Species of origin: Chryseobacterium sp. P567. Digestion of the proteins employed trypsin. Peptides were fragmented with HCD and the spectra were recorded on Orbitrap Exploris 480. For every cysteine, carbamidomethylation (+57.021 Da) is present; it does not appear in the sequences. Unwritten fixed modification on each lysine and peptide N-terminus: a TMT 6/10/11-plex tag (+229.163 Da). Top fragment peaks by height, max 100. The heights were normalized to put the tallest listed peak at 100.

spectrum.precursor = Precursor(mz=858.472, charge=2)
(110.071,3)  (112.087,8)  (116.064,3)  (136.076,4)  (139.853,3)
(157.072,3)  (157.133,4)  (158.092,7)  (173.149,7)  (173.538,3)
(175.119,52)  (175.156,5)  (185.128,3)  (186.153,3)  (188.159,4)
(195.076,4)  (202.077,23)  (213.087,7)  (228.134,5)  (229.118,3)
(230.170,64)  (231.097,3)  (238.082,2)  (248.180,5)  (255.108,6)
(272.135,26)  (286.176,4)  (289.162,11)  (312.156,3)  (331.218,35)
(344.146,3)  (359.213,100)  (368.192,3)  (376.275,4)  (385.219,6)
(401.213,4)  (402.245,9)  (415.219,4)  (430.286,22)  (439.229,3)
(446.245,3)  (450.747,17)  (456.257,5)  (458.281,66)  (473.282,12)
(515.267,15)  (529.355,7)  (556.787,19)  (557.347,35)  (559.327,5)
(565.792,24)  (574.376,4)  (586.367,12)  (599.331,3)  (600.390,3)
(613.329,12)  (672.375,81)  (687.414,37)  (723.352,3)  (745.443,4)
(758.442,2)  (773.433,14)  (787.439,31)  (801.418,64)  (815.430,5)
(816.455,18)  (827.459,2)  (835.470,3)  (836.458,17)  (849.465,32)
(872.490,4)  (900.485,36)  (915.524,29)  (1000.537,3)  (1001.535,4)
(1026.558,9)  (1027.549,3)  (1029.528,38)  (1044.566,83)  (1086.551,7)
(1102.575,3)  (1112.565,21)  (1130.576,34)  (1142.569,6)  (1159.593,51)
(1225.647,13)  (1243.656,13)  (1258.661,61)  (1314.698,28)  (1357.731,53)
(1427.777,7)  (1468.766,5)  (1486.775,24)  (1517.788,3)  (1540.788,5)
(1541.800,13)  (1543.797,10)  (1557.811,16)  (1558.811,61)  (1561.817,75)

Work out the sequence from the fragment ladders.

Since the precursor at m/z 858.472 has charge 2+, its neutral mass is 1714.929 Da.

The y series is read from the C-terminus and starts from water plus a proton (19.018):
y1 175.119: +156.101 = R
y2 289.162: +114.043 = N
y3 402.245: +113.083 = L/I
y4 473.282: +71.037 = A
y5 586.367: +113.085 = L/I
y6 687.414: +101.047 = T
y7 816.455: +129.041 = E
y8 915.524: +99.069 = V
y9 1044.566: +129.042 = E
y10 1159.593: +115.027 = D
y11 1258.661: +99.068 = V
y12 1357.731: +99.070 = V
Step from the final y ion to the whole peptide (MH+): 358.21 = E with the terminal +229.16

The b series goes from the N-terminus, and its starting value is a proton (1.007):
b1 359.213: +358.206 = E with the terminal +229.16
b2 458.281: +99.068 = V
b3 557.347: +99.066 = V
b4 672.375: +115.028 = D
b5 801.418: +129.043 = E
b6 900.485: +99.067 = V
b7 1029.528: +129.043 = E
b8 1130.576: +101.048 = T
b9 1243.656: +113.080 = L/I
b10 1314.698: +71.042 = A
b11 1427.777: +113.079 = L/I
Gap from the last b ion to MH+ - H2O: 270.15 = tentatively N + R, order unknown

The sequence assigned to this spectrum is EVVDEVETLAINR, and its computed mass is 1714.930 Da. Caveat: nothing in these steps tells L from I.

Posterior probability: 0.99
Matched peaks: Imm-R-NH3 = 112.09, LA-CO internal = 157.13, y1-NH3 = 158.09, y1 = 175.12, LA internal = 185.13, ET-H2O internal = 213.09, IN internal = 228.13, EV internal = 229.12, cleaved tag = 230.17, ET internal = 231.10, y2-NH3 = 272.14, TLA internal = 286.18, y2 = 289.16, a1 = 331.22, VDE internal = 344.15, b1 = 359.21, y3-NH3 = 385.22, y3 = 402.25, ETLA internal = 415.22, a2 = 430.29, y4-NH3 = 456.26, b2 = 458.28, y4 = 473.28, a3 = 529.36, b3 = 557.35, y5 = 586.37, b4 = 672.38, y6 = 687.41, b5 = 801.42, y7 = 816.46, parent-H2O^2 = 849.47, a6 = 872.49, b6 = 900.49, y8 = 915.52, a7 = 1001.54, y9-H2O = 1026.56, y9-NH3 = 1027.55, b7 = 1029.53, y9 = 1044.57, a8 = 1102.58, b8-H2O = 1112.57, b8 = 1130.58, y10-NH3 = 1142.57, y10 = 1159.59, b9-H2O = 1225.65, b9 = 1243.66, y11 = 1258.66, b10 = 1314.70, y12 = 1357.73, b11 = 1427.78